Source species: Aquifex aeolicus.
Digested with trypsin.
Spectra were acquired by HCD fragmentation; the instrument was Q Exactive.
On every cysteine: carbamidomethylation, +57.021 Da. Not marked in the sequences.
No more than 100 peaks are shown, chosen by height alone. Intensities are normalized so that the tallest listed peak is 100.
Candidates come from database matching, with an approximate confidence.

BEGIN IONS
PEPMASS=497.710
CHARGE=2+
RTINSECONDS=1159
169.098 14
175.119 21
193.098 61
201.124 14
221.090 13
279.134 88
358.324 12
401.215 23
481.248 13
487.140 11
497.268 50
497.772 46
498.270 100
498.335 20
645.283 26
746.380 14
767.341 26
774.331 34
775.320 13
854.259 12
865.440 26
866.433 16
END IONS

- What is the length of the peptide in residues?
  A total of 8 residues.

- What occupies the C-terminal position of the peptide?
  Arginine, R.

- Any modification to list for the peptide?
  No, nothing to report.

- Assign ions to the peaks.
  175.119 y(1), 193.098 a(2), 221.090 b(2), 401.215 y(3), 645.283 y(5), 774.331 y(6)

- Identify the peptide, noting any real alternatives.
  GYEDEPER 99%

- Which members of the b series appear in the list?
  b2.

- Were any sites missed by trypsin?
  None present.